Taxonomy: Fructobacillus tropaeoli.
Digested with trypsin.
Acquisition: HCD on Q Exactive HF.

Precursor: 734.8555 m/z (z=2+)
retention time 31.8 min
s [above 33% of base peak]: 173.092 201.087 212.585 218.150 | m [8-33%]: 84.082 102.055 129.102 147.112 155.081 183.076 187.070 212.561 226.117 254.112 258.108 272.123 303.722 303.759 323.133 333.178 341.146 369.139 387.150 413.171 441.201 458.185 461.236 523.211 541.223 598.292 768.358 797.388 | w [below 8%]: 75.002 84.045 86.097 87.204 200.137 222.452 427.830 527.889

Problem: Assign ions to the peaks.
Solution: 147.112 -> y1 +K, 218.150 -> y2 +A, 333.178 -> y3 +D, 461.236 -> y5 +GA, 598.292 -> y6 +H, 797.388 -> y8 +AQ, 201.087 -> b2 +EA, 272.123 -> b3 +A, 387.150 -> b4 +D, 458.185 -> b5 +A, 129.102 -> y1-H2O, 200.137 -> y2-H2O, 183.076 -> b2-H2O, 254.112 -> b3-H2O, 369.139 -> b4-H2O, 541.223 -> b6-H2O, 102.055 -> a1, 173.092 -> a2, 187.070 -> internal AD, 258.108 -> internal AAD, 84.045 -> imm. E-H2O, 84.082 -> imm. K-NH3, 86.097 -> imm. L/I

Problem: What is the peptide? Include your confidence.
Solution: EAADATLAQHGADAK
ID confidence: very high, 99%

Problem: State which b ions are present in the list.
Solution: b2, b3, b4 and b5.

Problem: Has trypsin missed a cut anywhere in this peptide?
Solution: Zero missed sites.